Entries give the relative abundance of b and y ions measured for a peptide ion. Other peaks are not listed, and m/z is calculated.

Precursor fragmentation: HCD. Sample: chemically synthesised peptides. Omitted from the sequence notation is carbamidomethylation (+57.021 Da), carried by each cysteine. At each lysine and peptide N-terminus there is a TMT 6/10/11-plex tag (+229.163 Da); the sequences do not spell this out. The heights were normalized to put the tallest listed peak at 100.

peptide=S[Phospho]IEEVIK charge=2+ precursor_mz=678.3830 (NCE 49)
- 376.276   100% [y1]
- 397.169   22% [b1]
- 489.360   49% [y2]
- 588.428   18% [y3]
- 639.295   5% [b3]
- 717.471   8% [y4]
- 768.338   2% [b4]
- 846.513   6% [y5]
- 959.597   3% [y6]

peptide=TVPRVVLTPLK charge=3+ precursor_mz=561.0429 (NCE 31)
- 293.710   33% [y3^2]
- 331.218   7% [b1]
- 342.224   33% [b4^2]
- 344.234   11% [y4^2]
- 376.276   27% [y1]
- 391.758   8% [b5^2]
- 430.286   19% [b2]
- 441.292   13% [b6^2]
- 489.360   10% [y2]
- 497.834   21% [b7^2]
- 548.358   41% [b8^2]
- 586.413   100% [y3]
- 596.884   3% [b9^2]
- 626.421   10% [y9^2]
- 653.426   13% [b10^2]
- 675.955   10% [y10^2]
- 687.460   34% [y4]
- 782.509   2% [b5]
- 800.544   17% [y5]
- 998.681   12% [y7]
- 1095.709   11% [b8]

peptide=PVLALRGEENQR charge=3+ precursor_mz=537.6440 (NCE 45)
- 175.119   75% [y1]
- 303.178   13% [y2]
- 327.223   4% [b1]
- 417.220   28% [y3]
- 426.291   100% [b2]
- 440.303   6% [b6^2]
- 444.718   3% [y7^2]
- 468.813   1% [b7^2]
- 501.260   2% [y8^2]
- 533.335   13% [b8^2]
- 536.778   4% [y9^2]
- 539.375   79% [b3]
- 546.263   24% [y4]
- 593.320   7% [y10^2]
- 597.856   12% [b9^2]
- 610.413   57% [b4]
- 642.855   5% [y11^2]
- 654.877   8% [b10^2]
- 675.306   8% [y5]
- 718.907   6% [b11^2]
- 723.497   10% [b5]
- 732.327   58% [y6]
- 1072.549   2% [y9]